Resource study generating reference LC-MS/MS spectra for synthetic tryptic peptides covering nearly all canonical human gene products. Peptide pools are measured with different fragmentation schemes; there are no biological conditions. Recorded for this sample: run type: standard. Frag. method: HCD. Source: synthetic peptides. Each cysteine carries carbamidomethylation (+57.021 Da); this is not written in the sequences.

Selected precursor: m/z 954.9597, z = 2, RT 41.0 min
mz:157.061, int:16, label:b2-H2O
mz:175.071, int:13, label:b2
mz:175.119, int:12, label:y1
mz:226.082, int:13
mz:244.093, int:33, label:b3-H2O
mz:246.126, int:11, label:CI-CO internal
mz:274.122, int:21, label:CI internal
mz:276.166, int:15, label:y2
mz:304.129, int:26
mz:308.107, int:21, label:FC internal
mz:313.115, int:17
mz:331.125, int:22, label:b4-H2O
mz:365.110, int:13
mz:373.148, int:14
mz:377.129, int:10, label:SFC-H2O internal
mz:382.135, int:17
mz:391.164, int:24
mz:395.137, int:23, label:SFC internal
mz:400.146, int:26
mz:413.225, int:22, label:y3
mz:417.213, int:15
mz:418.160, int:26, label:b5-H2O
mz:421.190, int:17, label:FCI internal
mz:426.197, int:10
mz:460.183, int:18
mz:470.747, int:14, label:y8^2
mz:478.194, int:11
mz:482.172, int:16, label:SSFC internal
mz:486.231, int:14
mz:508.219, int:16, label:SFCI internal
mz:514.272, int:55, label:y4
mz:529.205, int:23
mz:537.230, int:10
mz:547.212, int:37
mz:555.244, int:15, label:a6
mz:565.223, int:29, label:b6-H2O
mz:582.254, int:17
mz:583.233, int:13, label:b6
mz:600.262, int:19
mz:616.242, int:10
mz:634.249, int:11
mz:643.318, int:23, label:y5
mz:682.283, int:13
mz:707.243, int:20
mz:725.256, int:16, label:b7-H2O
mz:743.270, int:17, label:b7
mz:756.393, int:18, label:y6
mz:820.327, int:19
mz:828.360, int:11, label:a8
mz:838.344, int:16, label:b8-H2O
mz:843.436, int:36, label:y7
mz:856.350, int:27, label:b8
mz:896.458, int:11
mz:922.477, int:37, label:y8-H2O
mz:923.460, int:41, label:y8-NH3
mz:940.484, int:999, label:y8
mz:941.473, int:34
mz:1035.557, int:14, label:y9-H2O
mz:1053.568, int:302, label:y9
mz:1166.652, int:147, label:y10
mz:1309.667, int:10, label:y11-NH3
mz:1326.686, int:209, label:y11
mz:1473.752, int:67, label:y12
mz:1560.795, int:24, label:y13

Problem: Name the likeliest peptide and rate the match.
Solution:
#1 SSSSSFCIIPSLETHTR	near certain, 99%